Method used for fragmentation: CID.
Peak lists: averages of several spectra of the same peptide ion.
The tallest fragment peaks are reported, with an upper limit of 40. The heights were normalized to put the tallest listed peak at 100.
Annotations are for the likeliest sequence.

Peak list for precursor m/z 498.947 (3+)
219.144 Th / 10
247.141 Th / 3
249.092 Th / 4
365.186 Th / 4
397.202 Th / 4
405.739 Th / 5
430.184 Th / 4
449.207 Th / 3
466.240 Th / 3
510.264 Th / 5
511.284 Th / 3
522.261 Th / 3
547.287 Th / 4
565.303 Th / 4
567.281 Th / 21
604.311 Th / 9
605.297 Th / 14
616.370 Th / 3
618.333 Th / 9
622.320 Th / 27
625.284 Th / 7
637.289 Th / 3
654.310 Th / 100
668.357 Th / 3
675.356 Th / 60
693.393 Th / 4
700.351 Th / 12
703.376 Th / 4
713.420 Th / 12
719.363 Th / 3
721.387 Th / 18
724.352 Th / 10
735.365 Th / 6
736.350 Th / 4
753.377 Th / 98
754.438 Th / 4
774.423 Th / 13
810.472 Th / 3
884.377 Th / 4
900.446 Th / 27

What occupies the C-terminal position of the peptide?
That is lysine (K).

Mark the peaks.
y6 618.333
y7 +G 675.356
y8 +V 774.423
b3 +QHV 365.186
b4 +T 466.240
b5 +V 565.303
b6 +G 622.320
b7 +V 721.387
b2-NH3 249.092
b4-NH3 449.207
b5-H2O 547.287
b6-H2O 604.311
b6-NH3 605.297
b7-H2O 703.376
a7 693.393

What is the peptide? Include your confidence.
{"QHVTVGVVGGSDLVK": 0.99}

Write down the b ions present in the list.
b3, b4, b5, b6 and b7.